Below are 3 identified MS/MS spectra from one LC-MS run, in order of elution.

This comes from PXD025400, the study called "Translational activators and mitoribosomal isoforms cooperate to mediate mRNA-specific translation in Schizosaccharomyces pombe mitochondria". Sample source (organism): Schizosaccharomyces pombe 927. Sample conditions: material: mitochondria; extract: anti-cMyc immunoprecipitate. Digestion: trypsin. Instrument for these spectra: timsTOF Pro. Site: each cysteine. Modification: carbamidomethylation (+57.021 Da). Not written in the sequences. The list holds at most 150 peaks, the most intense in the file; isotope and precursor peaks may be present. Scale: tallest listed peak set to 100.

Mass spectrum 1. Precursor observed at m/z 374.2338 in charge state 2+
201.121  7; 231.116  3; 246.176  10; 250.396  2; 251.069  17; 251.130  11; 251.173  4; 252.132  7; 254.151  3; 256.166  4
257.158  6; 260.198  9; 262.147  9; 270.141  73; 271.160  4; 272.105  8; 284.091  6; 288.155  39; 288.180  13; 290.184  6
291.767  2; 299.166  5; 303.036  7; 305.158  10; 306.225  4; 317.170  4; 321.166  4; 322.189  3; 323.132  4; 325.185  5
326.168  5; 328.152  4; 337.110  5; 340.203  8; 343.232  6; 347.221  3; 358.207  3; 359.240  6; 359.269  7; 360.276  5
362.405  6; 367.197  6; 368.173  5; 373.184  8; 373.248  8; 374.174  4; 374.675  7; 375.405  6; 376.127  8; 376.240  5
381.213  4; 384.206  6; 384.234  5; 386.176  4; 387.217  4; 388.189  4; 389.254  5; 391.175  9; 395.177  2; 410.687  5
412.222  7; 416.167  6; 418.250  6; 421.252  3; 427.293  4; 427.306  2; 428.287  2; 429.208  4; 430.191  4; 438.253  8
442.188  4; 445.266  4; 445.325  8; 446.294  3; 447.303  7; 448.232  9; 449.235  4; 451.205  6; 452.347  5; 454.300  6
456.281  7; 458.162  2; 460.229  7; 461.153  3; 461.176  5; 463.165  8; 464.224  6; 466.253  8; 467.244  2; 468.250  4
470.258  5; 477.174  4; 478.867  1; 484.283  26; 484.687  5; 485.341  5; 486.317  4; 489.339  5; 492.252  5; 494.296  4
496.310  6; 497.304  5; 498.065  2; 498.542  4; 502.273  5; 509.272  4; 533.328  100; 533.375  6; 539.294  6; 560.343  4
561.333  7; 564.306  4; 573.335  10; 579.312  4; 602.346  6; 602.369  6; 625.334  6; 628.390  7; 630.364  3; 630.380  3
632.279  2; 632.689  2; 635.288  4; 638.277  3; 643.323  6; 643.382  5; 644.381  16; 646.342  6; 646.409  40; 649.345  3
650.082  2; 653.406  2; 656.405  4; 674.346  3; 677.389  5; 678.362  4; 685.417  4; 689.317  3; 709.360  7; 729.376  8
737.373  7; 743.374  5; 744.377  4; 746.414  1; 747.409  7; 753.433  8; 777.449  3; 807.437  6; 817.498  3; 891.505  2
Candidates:
#1 TISSLVK (90%)
Protein's organism: Schizosaccharomyces pombe
Peaks accounted for:
y2 +VK	246.176
y3 +L	359.269
y4 +S	446.294
y5 +S	533.328
y6 +I	646.409
y4-H2O	428.287
b5-H2O	484.283
internal ISS	288.155

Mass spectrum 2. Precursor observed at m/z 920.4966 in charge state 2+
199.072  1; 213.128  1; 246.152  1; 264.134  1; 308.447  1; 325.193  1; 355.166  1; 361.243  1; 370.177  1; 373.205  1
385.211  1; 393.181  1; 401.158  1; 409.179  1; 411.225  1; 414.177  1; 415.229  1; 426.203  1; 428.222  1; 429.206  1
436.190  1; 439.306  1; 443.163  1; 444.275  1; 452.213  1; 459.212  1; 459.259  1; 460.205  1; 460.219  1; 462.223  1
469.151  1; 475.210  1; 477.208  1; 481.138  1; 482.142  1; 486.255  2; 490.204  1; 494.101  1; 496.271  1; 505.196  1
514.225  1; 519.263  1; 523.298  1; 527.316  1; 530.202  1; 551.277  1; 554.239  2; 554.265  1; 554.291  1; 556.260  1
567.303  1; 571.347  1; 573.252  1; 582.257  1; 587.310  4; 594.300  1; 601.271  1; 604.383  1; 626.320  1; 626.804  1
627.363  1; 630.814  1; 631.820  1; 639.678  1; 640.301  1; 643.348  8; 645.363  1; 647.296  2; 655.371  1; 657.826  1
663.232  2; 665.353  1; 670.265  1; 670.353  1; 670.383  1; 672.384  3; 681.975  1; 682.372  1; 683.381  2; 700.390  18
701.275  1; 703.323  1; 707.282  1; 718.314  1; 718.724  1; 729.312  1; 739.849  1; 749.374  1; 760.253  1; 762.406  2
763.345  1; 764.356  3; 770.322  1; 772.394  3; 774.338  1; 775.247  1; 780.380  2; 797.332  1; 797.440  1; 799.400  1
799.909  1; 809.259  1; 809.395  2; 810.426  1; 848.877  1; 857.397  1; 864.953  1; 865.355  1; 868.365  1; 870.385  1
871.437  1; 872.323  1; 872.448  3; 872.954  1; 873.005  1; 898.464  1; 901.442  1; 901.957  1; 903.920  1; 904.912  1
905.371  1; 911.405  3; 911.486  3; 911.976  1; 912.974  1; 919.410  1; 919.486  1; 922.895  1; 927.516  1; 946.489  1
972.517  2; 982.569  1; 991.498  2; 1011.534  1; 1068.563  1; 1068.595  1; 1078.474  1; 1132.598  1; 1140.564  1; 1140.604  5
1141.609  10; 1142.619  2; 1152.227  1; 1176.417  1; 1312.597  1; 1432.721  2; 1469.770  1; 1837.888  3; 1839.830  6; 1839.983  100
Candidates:
#1 KLESELPASLEPSIGNR (99%)
Protein's organism: Schizosaccharomyces pombe
Peaks accounted for:
y4	459.259
y6 +PS	643.348
y7 +E	772.394
y9 +SL	972.517
y11 +PA	1140.604
y14 +SEL	1469.770
b5	587.310
b6 +L	700.390
b7 +P	797.440
b10 +ASL	1068.595
y6-NH3	626.320
b6-H2O	682.372
precursor-H2O²⁺	911.486
precursor-NH3²⁺	911.976
precursor	1839.983
internal ELPA	411.225
internal LESE	459.212

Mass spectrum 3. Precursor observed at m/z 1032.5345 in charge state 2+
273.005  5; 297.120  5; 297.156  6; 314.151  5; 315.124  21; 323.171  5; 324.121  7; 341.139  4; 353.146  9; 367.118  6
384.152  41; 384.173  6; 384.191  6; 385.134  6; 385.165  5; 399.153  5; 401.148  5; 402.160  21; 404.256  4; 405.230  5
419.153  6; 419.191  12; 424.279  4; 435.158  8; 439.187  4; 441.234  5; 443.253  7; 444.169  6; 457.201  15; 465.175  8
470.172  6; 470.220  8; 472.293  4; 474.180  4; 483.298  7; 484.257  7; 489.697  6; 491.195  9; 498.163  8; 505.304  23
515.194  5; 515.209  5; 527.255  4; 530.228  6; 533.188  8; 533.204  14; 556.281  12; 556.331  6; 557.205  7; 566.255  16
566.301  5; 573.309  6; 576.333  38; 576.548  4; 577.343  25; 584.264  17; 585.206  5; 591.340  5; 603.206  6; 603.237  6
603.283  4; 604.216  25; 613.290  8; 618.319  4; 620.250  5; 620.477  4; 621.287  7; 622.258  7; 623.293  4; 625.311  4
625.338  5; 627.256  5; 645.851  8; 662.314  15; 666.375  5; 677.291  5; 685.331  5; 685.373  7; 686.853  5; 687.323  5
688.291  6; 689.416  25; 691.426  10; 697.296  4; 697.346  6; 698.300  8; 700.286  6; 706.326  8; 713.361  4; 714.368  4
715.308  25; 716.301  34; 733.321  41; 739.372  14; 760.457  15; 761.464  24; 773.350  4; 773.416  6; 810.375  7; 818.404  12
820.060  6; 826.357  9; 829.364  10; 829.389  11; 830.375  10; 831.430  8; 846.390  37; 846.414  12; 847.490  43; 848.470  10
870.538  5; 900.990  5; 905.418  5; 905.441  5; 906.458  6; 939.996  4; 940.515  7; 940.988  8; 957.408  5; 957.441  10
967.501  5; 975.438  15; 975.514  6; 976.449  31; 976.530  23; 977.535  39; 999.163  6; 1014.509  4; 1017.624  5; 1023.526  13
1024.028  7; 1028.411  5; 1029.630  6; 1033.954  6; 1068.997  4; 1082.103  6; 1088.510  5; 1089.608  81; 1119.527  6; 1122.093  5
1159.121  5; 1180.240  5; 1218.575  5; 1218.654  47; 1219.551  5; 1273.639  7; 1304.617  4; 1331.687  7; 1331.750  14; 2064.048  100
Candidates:
#1 NAESMSLLEIESAIATLGSK (99%)
Protein's organism: Schizosaccharomyces pombe
Peaks accounted for:
y4	404.256
y5 +T	505.304
y6 +A	576.333
y7 +I	689.416
y8 +A	760.457
y9 +S	847.490
y10 +E	976.530
y11 +I	1089.608
y12 +E	1218.654
y13 +L	1331.750
y13²⁺	666.375
y18²⁺	939.996
y19²⁺ +A	975.514
b3 +NAE	315.124
b4 +S	402.160
b5 +M	533.204
b7 +SL	733.321
b8 +L	846.414
b9 +E	975.438
b10 +I	1088.510
b12 +ES	1304.617
b3-H2O	297.120
b4-H2O	384.152
b4-NH3	385.134
b5-H2O	515.194
b6-NH3	603.206
b7-H2O	715.308
b7-NH3	716.301
b8-NH3	829.364
b9-H2O	957.441
a8	818.404
precursor-H2O²⁺	1023.526
precursor	2064.048
internal ESMS	435.158
internal SLLE	443.253
precursor-H2O²⁺ 13C	1024.028